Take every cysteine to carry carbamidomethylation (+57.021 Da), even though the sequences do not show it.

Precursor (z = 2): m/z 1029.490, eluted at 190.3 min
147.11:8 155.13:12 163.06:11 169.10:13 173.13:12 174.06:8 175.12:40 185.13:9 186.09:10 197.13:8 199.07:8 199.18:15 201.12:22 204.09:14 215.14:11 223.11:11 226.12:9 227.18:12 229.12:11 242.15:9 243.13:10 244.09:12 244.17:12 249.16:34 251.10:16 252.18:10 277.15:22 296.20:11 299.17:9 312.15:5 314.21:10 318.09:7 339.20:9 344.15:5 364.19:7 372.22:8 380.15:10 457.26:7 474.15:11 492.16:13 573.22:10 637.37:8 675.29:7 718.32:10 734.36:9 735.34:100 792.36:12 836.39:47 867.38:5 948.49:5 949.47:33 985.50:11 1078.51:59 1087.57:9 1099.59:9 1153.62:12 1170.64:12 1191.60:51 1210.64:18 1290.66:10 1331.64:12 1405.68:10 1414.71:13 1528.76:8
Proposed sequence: LYSSSDDVIELTPSNFN[Deamidated]R
Est. probability: 0.90
Next best: LYSSSDDVIELTPSN[Deamidated]FNR, 0.10
Modifications: deamidation on N17
Formula: C89H136N22O34
Share of listed intensity explained: 51%
Backbone bonds with an ion: 10 of 17
Protein: Protein disulfide-isomerase A6 (PDIA6, Q15084)
Protein positions: 20-37
Measured neutral mass: 2056.965 Da
Order not fixed by the main ion series: L1-Y2, S4-D6, P13-N17
Fragment ions (first sequence): y1 = 175.12 | internal LT-H2O = 197.13 | internal LT = 215.14 | internal YS-CO = 223.11 | internal IE = 243.13 | a2 = 249.16 | internal YS = 251.10 | b2 = 277.15 | internal SDD = 318.09 | b3 = 364.19 | y6-NH3 = 718.32 | y6 = 735.34 | y7 = 836.39 | b8 = 867.38 | y8 = 949.47 | y9 = 1078.51 | y10 = 1191.60 | y11 = 1290.66 | y12 = 1405.68

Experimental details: This one is from Homo sapiens. Recorded for this sample: material: eutopic endometrial stromal cells; clinical group: control (no endometriosis); method: SILAC spike-in standard, Q Exactive LC-MS/MS. Precursor fragmentation: HCD.